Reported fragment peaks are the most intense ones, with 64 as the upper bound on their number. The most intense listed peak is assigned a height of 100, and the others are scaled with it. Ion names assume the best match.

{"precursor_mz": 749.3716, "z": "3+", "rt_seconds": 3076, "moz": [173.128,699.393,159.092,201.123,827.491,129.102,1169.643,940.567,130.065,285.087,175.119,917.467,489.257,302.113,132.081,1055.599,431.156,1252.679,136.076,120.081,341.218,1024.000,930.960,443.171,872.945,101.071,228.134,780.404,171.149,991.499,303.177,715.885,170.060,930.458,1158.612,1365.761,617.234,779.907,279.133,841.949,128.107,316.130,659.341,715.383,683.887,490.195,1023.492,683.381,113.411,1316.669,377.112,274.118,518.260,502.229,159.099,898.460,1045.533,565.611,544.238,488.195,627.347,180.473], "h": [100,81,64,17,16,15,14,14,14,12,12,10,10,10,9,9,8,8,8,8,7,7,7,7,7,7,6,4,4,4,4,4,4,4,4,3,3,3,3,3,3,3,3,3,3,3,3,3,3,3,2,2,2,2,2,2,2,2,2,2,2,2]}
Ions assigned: {"175.119": "y1 +R", "303.177": "y2 +Q", "489.257": "y3 +W", "699.393": "y5 +PI", "827.491": "y6 +K", "940.567": "y7 +I", "1055.599": "y8 +D", "1169.643": "y9 +N", "1316.669": "y10 +M[Oxidation]", "715.383": "y11^2 +L", "779.907": "y12^2 +E", "872.945": "y13^2 +W", "930.458": "y14^2 +D", "1023.492": "y15^2 +W", "201.123": "b2 +TV", "502.229": "b4 +WD", "1252.679": "y10-CH4SO", "1365.761": "y11-CH4SO", "683.381": "y11-CH4SO^2", "898.460": "y14-CH4SO^2", "991.499": "y15-CH4SO^2", "173.128": "a2", "274.118": "int. WD-CO", "302.113": "int. WD", "316.130": "int. WE", "377.112": "int. M[Oxidation]ND", "431.156": "int. DWE", "488.195": "int. WDW", "490.195": "int. LM[Oxidation]ND", "544.238": "int. DWEL", "617.234": "int. WDWE", "101.071": "imm. Q", "159.092": "imm. W", "683.887": "y11-CH4SO^2 isotope", "715.885": "y11^2 isotope", "780.404": "y12^2 isotope", "930.960": "y14^2 isotope"}
Call: TVWDWELM[Oxidation]NDIKPIWQR 0.99
Calculated monoisotopic mass: 2245.0990 Da
Mass error: -2.7 ppm
Cleavages seen: 14 of 16
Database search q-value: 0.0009
Protein's organism: Mus musculus
Observed mass: 2245.093 Da
Residues the ladder does not order: T1-V2, P13-I14

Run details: Source organism: Mus musculus. Peptides were produced with trypsin as the protease. These are HCD spectra.